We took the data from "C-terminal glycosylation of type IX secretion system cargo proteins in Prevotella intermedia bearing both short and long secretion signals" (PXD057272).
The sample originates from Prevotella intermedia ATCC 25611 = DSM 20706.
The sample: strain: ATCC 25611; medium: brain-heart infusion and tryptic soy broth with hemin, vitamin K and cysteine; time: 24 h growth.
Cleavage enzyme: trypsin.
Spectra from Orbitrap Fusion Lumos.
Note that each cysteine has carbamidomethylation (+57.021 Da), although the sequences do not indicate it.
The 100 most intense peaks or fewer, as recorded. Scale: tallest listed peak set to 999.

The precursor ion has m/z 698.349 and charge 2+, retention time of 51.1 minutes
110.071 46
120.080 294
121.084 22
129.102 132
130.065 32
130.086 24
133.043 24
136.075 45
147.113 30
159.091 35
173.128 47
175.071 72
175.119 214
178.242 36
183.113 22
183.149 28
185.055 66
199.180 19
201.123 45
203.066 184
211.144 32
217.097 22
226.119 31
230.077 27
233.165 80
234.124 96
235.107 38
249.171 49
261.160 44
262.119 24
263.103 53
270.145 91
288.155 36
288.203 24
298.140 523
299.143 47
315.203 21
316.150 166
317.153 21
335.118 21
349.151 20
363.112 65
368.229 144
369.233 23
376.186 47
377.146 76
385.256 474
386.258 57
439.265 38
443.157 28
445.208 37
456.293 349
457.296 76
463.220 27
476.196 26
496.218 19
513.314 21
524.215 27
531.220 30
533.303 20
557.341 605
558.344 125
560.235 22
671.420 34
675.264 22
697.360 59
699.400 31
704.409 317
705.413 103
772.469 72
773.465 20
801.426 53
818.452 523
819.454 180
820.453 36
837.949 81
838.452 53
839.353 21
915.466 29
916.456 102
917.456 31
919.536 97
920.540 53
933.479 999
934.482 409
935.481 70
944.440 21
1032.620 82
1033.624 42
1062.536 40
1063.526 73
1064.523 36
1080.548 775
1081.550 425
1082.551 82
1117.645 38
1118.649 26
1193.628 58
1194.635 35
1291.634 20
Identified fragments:
175.119,y1
288.203,y2
385.256,y3
456.293,y4
557.341,y5
704.409,y6
818.452,y7
933.479,y8
1080.548,y9
1193.628,y10
203.066,b2
316.150,b3
463.220,b4
839.353,b7
368.229,y3-NH3
439.265,y4-NH3
801.426,y7-NH3
915.466,y8-H2O
916.456,y8-NH3
1062.536,y9-H2O
1063.526,y9-NH3
185.055,b2-H2O
298.140,b3-H2O
445.208,b4-H2O
560.235,b5-H2O
675.264,b6-NH3
175.071,a2
288.155,a3
173.128,internal SL-CO
183.113,internal SL-H2O
183.149,internal PI-CO
201.123,internal SL
211.144,internal PI
230.077,internal DN
233.165,internal LF-CO
234.124,internal NF-CO
235.107,internal FD-CO
261.160,internal LF
262.119,internal NF
263.103,internal FD
270.145,internal TAP
376.186,internal LFD
377.146,internal FDN
524.215,internal FDNF
120.080,F immonium
121.084,F immonium isotope
299.143,b3-H2O isotope
317.153,b3 isotope
369.233,y3-NH3 isotope
386.258,y3 isotope
457.296,y4 isotope
558.344,y5 isotope
705.413,y6 isotope
819.454,y7 isotope
820.453,y7 2nd isotope
917.456,y8-NH3 isotope
934.482,y8 isotope
935.481,y8 2nd isotope
1064.523,y9-NH3 isotope
1081.550,y9 isotope
1082.551,y9 2nd isotope
1194.635,y10 isotope
Candidate: DSLFDNFTAPIR
Assignment confidence: firm
Modifications: none; Monoisotopic mass: 1394.6830 Da; Backbone bonds with an ion: 10 of 11; Neutral mass: 1394.683 Da